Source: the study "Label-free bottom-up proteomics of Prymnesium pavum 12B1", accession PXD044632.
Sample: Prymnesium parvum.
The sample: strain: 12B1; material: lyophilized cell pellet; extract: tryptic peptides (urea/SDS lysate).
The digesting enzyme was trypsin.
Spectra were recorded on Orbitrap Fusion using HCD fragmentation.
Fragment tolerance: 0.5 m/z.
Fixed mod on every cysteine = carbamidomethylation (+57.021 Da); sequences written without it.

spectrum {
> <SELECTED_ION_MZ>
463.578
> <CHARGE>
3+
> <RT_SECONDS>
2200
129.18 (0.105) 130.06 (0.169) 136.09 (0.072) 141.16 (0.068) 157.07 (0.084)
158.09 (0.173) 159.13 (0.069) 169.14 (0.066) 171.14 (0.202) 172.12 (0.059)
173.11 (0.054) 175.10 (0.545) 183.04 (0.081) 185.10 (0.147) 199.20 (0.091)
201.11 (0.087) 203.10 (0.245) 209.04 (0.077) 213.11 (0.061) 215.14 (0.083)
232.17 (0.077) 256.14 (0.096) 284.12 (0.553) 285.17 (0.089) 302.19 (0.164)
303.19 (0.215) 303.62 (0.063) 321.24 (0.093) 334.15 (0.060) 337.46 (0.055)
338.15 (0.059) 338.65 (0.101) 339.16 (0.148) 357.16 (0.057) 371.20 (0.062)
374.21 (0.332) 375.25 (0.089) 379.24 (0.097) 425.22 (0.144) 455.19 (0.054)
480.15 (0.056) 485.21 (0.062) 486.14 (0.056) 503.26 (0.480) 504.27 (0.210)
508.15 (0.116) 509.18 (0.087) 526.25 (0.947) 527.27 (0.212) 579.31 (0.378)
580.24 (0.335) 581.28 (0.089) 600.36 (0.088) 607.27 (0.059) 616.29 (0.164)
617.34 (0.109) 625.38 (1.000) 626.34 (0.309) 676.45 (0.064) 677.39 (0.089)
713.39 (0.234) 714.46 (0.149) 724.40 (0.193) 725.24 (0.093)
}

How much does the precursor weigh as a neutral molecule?
M = (m/z − 1.00728) × 3 = 1387.712 Da.

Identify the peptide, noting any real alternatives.
VAHAEAPPLEAAGR 0.99

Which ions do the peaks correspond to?
mz,ion
175.10,y1
232.17,y2
303.19,y3
374.21,y4
503.26,y5
616.29,y6
713.39,y7
171.14,b2
379.24,b4
676.45,b7
339.16,b7++
157.07,y1-H2O
158.09,y1-NH3
215.14,y2-NH3
485.21,y5-H2O
508.15,b5 or b10++
579.31,b6 or b12++
375.25,y4 13C
504.27,y5 13C

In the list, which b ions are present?
b2, b4 and b7.

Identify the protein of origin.
NAD-dependent epimerase/dehydratase domain-containing protein (AB1Y20_016626, A0AB34ID10), residues 33 to 46.

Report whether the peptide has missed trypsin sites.
Count: 0.